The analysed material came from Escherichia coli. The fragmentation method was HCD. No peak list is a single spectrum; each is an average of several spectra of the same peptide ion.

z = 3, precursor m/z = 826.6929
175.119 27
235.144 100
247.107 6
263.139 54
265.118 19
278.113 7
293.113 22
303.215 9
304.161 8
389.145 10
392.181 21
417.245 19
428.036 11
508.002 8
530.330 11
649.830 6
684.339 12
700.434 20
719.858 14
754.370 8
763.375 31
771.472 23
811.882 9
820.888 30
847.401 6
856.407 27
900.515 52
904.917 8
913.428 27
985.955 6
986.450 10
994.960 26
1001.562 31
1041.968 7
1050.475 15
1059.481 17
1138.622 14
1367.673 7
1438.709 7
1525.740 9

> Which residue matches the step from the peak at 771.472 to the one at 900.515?
Gap of 129.043 observed, consistent with residue mass 129.043 for glutamate (E).

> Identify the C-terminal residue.
That is arginine (R).

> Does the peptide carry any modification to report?
Yes, it has phosphorylation on S10 and carbamidomethylation on C11.

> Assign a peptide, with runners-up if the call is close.
VYEYNADSAS(+79.97)C(+57.02)HTEAGLILER
Probability: 98%

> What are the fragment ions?
- a2, 235.14
- b2, 263.14
- y8, 900.52
- y14-98^2+, 763.38
- y9, 1001.56
- y15-98^2+, 820.89
- y1, 175.12
- y16-98^2+, 856.41
- y17-98^2+, 913.43
- y18-98^2+, 994.96
- y7, 771.47
- int(YE), 293.11
- b3, 392.18
- y6, 700.43
- y3, 417.25
- int(YE-28), 265.12
- y19-98^2+, 1059.48
- y13-98^2+, 719.86
- y10, 1138.62
- y12-98^2+, 684.34
- y4, 530.33
- y14-98, 1525.74
- y2, 304.16
- y12-98, 1367.67
- y13-98, 1438.71
- int(YN), 278.11
- y11^2+, 649.83